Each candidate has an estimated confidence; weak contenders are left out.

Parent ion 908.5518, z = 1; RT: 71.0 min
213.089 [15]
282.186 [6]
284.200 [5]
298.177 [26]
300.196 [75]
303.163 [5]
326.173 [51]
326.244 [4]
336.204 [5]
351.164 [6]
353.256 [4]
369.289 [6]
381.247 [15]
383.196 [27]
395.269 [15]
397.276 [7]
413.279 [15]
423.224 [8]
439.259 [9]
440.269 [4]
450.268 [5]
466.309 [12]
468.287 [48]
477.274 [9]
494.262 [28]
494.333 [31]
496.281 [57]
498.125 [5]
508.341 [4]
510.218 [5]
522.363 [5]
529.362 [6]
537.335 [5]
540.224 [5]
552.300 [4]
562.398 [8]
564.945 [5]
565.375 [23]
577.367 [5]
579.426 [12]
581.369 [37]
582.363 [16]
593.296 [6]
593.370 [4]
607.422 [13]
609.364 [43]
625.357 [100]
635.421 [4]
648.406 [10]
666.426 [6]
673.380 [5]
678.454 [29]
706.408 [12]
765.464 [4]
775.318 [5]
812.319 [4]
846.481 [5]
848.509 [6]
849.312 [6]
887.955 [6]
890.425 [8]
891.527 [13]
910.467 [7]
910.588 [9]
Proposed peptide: GLIPDIPAL, probability 70%; VLDPALPAL, probability 15%; DIPAVLPLA, probability 10%
Another sequence also explains some of the peaks.
Precursor neutral mass: 907.545 Da
Identified fragments for the first candidate:
282.186  y3-H2O
284.200  b3
300.196  y3
326.173  internal IPD
353.256  a4
381.247  b4
395.269  y4-H2O
413.279  y4
423.224  internal PDIP
439.259  internal LIPD
440.269  internal LIPD 13C
468.287  a5
494.262  internal PDIPA
496.281  b5
581.369  a6
582.363  a6 13C
609.364  b6
625.357  y6
706.408  b7
891.527  parent-NH3

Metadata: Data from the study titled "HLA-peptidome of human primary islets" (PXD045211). Sample from Homo sapiens. The study asks how interferon-alpha changes the HLA class I peptide repertoire presented by pancreatic beta cells, relevant to type 1 diabetes. This dataset holds the validation arm: HLA-I-bound peptides eluted from untreated primary human islet preparations from two non-diabetic donors, each injected twice. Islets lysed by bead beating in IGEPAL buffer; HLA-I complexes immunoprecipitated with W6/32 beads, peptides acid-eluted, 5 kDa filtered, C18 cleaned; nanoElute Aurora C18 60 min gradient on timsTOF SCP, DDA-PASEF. The sample: material: pancreatic islets; clinical group: non-diabetic donor; treatment: none (untreated); extract: HLA class I-bound peptides (W6/32 immunoprecipitation). Measurement was carried out with no protease digestion. Data were collected on timsTOF SCP.